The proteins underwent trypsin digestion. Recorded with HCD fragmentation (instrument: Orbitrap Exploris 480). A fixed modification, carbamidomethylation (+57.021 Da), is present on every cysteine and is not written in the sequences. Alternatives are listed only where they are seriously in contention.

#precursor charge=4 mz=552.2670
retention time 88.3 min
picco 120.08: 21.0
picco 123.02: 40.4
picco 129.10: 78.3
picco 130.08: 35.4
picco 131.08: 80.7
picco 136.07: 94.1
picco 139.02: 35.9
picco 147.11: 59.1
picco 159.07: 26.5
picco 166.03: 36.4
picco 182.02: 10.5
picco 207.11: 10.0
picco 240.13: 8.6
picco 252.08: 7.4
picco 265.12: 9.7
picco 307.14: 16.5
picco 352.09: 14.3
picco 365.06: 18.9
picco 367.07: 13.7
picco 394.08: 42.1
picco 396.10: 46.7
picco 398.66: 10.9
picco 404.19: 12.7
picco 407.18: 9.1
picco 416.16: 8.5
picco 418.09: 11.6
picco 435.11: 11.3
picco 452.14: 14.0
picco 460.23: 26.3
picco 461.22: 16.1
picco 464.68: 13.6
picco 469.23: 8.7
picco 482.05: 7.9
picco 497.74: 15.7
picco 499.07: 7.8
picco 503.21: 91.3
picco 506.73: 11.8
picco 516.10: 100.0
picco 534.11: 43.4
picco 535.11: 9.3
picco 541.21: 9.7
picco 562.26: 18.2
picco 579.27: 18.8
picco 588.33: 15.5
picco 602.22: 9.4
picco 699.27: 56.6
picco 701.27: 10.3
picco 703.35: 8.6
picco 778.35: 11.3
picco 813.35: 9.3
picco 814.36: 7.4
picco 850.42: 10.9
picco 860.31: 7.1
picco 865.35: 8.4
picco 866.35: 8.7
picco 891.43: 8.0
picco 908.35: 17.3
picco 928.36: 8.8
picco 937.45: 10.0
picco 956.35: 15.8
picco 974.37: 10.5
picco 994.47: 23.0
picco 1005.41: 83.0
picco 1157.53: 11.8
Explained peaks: 147.11 = y1 +K | 460.23 = y4 +PSE | 588.33 = y5 +K | 703.35 = y6 +D | 850.42 = y7 +F | 937.45 = y8 +S | 469.23 = y8 2+ | 994.47 = y9 +G | 497.74 = y9 2+ | 1157.53 = y10 +Y | 159.07 = b2 +SA | 579.27 = b5 +YEK | 404.19 = b7 2+ +LD | 129.10 = y1-H2O | 130.08 = y1-NH3 | 131.08 = a2 | 120.08 = immonium F | 136.07 = immonium Y
Proposed sequence: SAYEKLDEIYGSFDKPSEK
Conf.: almost certain
Close rivals: -
PTMs: none
Calculated monoisotopic mass: 2205.0477 Da
Precursor mass error: -4.0 ppm
Cleavages seen: 11 of 18
Observed mass: 2205.039 Da